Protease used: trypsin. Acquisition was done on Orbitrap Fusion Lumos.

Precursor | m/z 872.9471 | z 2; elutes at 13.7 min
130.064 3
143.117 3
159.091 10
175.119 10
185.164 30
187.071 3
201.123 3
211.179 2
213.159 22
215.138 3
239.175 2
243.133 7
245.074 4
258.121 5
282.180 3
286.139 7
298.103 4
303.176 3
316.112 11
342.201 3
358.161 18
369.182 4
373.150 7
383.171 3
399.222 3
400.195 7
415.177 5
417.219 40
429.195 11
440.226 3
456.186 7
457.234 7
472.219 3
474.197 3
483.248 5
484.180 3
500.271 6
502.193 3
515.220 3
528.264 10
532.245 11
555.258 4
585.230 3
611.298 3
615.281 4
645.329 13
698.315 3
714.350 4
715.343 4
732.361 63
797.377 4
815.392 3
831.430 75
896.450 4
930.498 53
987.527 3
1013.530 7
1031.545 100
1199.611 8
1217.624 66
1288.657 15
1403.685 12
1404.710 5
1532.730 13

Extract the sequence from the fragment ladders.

In neutral form, the 2+ precursor at m/z 872.9471 has a mass of 1743.880 Da.

y series, reading in from the C-terminus, initial value water plus a proton (19.018):
y1 175.119: +156.101 = R
y2 303.176: +128.057 = Q
y3 417.219: +114.043 = N
y4 532.245: +115.026 = D
y5 645.329: +113.084 = L/I
y6 732.361: +87.032 = S
y7 831.430: +99.069 = V
y8 930.498: +99.068 = V
y9 1031.545: +101.047 = T
y10 1217.624: +186.079 = W
y11 1288.657: +71.033 = A
y12 1403.685: +115.028 = D
y13 1532.730: +129.045 = E
From the last y ion up to MH+: 212.16 = a gap that could be L/I + V

Starting from a proton (1.007), the b series reads from the N-terminus:
b2 213.159: +212.152 = a gap that could be L/I + V
b3 342.201: +129.042 = E
b ion 528.264: +186.063 = a gap that could be W, or A + D, or E + G
b ion 714.350: +186.086 = W
b ion 815.392: +101.042 = T
b ion 1013.530: +198.138 = perhaps V + V

So far the sequence reads [gap 212.152]EDAWTVVSLDNQR, with masses in place of the unread parts. I and L are not distinguished.

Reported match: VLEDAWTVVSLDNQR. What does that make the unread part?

- VL: calculated 212.152, observed 212.152
The whole peptide comes to 1743.879 Da, against 1743.880 measured.

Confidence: 0.99
Fragment ions: 175.12 y1 | 303.18 y2 | 417.22 y3 | 532.25 y4 | 645.33 y5 | 732.36 y6 | 831.43 y7 | 930.50 y8 | 1031.55 y9 | 1217.62 y10 | 1288.66 y11 | 1403.69 y12 | 1532.73 y13 | 213.16 b2 | 342.20 b3 | 528.26 b5 | 714.35 b6 | 815.39 b7 | 1013.53 b9 | 400.20 y3-NH3 | 515.22 y4-NH3 | 1199.61 y10-H2O | 797.38 b7-H2O | 896.45 b8-H2O | 185.16 a2 | 500.27 a5 | 187.07 DA internal | 201.12 TV internal | 215.14 LE-CO internal | 243.13 LE internal | 245.07 ED internal | 258.12 AW internal | 298.10 EDA-H2O internal | 316.11 EDA internal | 358.16 LED internal | 373.15 DAW internal | 429.20 LEDA internal | 474.20 DAWT internal | 502.19 EDAW internal | 159.09 imm. W